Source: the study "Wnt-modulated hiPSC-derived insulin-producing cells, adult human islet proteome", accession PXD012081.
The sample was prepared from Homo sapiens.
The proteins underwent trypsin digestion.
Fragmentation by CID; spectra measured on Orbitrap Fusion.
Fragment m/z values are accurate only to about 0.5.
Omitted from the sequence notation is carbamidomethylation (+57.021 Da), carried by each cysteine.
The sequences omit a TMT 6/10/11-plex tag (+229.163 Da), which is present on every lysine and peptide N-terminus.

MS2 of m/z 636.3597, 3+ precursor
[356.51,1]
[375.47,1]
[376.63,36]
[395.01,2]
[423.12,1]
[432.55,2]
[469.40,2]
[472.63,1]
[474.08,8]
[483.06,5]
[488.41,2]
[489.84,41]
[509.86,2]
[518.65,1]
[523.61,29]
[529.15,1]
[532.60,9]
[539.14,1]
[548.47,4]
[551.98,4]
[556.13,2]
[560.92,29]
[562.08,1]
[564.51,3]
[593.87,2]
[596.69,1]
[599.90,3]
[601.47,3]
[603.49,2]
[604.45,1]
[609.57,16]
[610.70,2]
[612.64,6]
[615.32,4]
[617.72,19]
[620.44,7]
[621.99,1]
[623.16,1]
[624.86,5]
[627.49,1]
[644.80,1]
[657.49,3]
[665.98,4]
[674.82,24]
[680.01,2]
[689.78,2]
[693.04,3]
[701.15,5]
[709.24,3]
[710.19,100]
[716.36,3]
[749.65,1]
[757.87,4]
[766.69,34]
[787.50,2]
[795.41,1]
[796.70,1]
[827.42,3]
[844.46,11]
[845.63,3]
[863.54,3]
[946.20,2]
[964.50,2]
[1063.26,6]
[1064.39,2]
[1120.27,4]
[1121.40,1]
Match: NSGEVM[Oxidation]TVGINAIK
Conf.: confident, 99%
Close rivals: nothing close
Modifications: oxidation on M6 | Calculated monoisotopic mass: 1906.0599 Da | Share of listed intensity explained: 55% | Bond coverage: 6 of 13 | Protein match: Protein SDA1 homolog (SDAD1, Q9NVU7) | Position in protein: 386-399 | Protein's organism: Homo sapiens | Observed mass: 1906.057 Da
Fragment assignments: 376.63 y1 | 489.84 y2 | 488.41 b3 | 863.54 b6 | 483.06 b7 2+ | 532.60 b8 2+ | 710.19 b12 2+ | 766.69 b13 2+ | 617.72 b4 or b10 2+ | 674.82 y4 or b11 2+